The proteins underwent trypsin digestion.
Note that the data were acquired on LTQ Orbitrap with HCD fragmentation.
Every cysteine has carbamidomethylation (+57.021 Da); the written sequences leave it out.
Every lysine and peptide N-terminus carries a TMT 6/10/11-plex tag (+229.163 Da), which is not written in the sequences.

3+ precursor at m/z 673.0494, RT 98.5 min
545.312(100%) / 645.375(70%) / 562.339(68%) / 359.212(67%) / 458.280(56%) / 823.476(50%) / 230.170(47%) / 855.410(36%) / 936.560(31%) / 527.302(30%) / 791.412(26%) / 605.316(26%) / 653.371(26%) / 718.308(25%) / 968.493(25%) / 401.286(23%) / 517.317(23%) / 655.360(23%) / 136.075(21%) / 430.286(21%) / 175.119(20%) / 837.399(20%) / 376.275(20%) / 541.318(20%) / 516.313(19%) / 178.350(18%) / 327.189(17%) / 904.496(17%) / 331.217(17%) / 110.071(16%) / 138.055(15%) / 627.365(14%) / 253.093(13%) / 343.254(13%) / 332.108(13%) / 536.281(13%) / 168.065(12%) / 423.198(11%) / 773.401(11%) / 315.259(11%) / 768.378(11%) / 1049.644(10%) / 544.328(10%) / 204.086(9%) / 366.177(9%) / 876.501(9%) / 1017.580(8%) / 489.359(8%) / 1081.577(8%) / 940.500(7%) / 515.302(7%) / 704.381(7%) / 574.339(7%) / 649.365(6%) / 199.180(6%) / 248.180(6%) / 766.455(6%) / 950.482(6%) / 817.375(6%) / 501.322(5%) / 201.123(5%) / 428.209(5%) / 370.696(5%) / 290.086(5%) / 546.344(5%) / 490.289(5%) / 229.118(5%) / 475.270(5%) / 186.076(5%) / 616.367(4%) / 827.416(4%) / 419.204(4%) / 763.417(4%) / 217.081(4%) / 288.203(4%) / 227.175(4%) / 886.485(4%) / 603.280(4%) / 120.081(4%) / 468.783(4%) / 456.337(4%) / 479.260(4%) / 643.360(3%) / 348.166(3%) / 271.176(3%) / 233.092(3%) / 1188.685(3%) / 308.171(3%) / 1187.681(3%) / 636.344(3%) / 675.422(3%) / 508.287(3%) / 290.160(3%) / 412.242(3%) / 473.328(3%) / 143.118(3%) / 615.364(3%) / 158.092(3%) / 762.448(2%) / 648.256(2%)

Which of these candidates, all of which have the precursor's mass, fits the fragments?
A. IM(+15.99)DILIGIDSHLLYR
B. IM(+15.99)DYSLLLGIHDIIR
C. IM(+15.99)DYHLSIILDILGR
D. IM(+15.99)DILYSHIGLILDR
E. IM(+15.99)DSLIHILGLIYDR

B fits best. Matched b and y fragment ions: 4 for A, 19 for B, 5 for C, 8 for D and 4 for E.

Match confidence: 0.99
Fragment assignments: Imm-H (110.071); Imm-Y (136.075); y1-NH3 (158.092); y1 (175.119); cleaved tag (230.170); y2-NH3 (271.176); y2 (288.203); int GIH (308.171); a1 (315.259); y5++ (327.189); b1 (343.254); int IHD (366.177); y3 (401.286); y7++ (412.242); int GIHD (423.198); y8++ (468.783); int IHDI (479.260); b2 (490.289); y4 (516.313); b3-CH4SO (541.318); b3 (605.316); y5-NH3 (636.344); y5 (653.371); b4-CH4SO (704.381); y6 (766.455); b4 (768.378); b5-CH4SO (791.412); y7 (823.476); a5 (827.416); b5-H2O (837.399); b5 (855.410); b6-CH4SO (904.496); y8 (936.560); a6 (940.500); b6-H2O (950.482); b6 (968.493); b7-CH4SO (1017.580); y9 (1049.644); b7 (1081.577); b9-CH4SO (1187.681); b9-CH4SO 13C (1188.685)